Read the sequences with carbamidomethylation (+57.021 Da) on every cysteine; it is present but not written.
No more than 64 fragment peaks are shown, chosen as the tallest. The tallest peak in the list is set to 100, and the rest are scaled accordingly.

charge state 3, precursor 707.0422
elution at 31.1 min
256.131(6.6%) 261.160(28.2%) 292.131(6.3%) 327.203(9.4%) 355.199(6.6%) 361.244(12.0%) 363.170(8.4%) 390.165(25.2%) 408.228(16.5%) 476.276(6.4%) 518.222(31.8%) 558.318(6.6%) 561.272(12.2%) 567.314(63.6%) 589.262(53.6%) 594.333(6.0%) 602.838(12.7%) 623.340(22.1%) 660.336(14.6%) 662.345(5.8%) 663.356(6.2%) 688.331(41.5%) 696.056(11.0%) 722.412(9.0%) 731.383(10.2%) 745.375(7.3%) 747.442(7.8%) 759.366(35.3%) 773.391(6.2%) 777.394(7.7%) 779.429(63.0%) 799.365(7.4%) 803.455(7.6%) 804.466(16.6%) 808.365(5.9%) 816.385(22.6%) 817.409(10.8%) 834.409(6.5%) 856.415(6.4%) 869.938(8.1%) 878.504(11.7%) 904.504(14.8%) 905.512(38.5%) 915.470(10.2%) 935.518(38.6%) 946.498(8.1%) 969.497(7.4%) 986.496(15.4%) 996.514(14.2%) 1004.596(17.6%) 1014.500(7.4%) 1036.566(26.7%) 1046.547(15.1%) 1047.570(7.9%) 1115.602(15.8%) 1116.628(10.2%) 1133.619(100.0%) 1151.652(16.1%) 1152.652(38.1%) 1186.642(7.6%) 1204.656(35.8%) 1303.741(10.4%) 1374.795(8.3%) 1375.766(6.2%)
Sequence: NIPEYQAVAPTGVGVFDTLK
Certainty: 0.99
Alternative assignments: none
Modified residues: none; Monoisotopic mass: 2118.0997 Da; Intensity explained: 60%; Bonds covered: 12 of 19; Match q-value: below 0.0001; Organism: Myxococcus xanthus; Precursor neutral mass: 2118.105 Da
Peak annotations: internal PTG at 256.131 | internal YQ at 292.131 | internal PTGV at 355.199 | y3 at 361.244 | internal PEY at 390.165 | y4 at 476.276 | internal PEYQ at 518.222 | y11-H2O++ at 558.318 | y11++ at 567.314 | internal PEYQA at 589.262 | y12++ at 602.838 | y5 at 623.340 | internal PEYQAV at 688.331 | y6 at 722.412 | y7 at 779.429 | b7-NH3 at 799.365 | b7 at 816.385 | y8 at 878.504 | b8 at 915.470 | y9 at 935.518 | y18++ at 946.498 | b9 at 986.496 | y10 at 1036.566 | y11-H2O at 1115.602 | y11 at 1133.619 | y12-H2O at 1186.642 | y12 at 1204.656 | y13 at 1303.741

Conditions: The sample was sourced from Myxococcus xanthus. The proteins were cleaved with trypsin. Fragmentation was carried out by HCD, with Orbitrap Exploris 480 as the instrument.